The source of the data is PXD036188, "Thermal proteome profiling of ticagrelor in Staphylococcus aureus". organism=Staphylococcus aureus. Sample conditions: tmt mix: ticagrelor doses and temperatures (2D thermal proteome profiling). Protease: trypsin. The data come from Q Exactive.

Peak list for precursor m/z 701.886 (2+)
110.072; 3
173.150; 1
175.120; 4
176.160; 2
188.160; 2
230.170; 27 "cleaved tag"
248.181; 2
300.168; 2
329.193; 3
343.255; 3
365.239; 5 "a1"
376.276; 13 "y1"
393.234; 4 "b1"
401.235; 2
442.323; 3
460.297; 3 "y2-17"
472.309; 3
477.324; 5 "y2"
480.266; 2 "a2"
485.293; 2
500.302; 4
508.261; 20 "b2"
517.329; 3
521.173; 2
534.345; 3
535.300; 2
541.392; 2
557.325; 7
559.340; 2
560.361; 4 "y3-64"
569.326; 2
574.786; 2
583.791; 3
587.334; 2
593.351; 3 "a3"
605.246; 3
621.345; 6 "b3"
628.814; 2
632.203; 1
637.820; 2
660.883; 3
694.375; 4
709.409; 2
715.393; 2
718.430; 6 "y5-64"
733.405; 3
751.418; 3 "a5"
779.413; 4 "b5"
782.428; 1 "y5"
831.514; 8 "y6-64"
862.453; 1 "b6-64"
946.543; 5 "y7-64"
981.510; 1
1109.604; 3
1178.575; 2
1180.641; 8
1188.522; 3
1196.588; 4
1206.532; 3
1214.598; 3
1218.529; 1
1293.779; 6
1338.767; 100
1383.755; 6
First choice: (+229.16)-YDLASM(+15.99)TK(+229.16)
Confidence in the match: secure, 99%
PTMs: a TMT 6/10/11-plex tag on the N-terminus, oxidation on M6 and a TMT 6/10/11-plex tag on K8
Bonds covered: 6 of 7
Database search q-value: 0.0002
From protein: Uncharacterized epimerase/dehydratase SAV0553 (SAV0553, Q99W56)